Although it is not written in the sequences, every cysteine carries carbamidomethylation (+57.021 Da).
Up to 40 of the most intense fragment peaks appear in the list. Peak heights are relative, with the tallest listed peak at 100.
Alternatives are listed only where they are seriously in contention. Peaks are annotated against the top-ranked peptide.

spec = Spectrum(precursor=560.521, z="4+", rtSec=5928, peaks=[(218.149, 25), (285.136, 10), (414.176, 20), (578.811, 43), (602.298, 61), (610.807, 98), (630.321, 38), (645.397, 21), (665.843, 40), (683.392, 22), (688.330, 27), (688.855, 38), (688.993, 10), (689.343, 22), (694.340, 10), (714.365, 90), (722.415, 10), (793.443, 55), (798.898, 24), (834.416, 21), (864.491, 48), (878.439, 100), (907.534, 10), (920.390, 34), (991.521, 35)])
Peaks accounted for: 218.149 is y2+, 414.176 is internal-EFH, 578.811 is y11-CH4SO++, 602.298 is y17+++, 610.807 is y11++, 688.855 is y13++, 694.340 is y19+++, 798.898 is y15++, 834.416 is y16++, 920.390 is b9+
Top candidate: GTEFHAGYGVGM[+15.9949]GKDHTLFAK
Est. probability: 90%
Monoisotopic mass: 2238.0528 Da
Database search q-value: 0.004
Source protein: Large ribosomal subunit protein bL27 (rpmA, Q88Q09)
Taxon: Pseudomonas putida
Neutral mass: 2238.055 Da
Order not fixed by the main ion series: G1-T2, E3-F4, G7-Y8, G11-F19, A20-K21

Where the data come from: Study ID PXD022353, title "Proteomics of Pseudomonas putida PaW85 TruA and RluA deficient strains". Sample: Pseudomonas putida KT2440. Enzyme: trypsin. Tandem mass spectra were obtained on LTQ Orbitrap XL.